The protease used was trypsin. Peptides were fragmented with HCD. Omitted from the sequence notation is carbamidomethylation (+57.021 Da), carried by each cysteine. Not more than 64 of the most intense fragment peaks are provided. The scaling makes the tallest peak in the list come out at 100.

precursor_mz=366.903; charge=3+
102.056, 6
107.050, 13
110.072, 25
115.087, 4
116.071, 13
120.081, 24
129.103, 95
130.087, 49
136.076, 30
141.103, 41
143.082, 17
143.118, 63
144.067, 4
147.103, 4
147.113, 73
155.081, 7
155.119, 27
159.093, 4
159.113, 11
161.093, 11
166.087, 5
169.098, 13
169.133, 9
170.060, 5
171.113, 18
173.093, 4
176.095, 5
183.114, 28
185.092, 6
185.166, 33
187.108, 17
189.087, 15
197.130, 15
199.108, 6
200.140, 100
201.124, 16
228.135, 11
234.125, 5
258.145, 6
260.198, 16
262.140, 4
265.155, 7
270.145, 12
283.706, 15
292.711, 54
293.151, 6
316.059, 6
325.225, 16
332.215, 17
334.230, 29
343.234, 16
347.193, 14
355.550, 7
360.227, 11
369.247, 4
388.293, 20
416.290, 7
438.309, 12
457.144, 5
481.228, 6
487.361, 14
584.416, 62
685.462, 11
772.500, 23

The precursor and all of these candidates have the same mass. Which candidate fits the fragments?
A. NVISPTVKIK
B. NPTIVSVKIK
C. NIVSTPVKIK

NIVSTPVKIK, choice C.

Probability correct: 0.99
Assigned peaks: 147.113 = y1 +K | 260.198 = y2 +I | 388.293 = y3 +K | 487.361 = y4 +V | 584.416 = y5 +P | 292.711 = y5(2+) | 685.462 = y6 +T | 343.234 = y6(2+) | 772.500 = y7 +S | 228.135 = b2 +NI | 129.103 = y1-H2O | 130.087 = y1-NH3 | 334.230 = y6-H2O(2+) | 200.140 = a2 | 325.225 = internal PVK | 438.309 = internal PVKI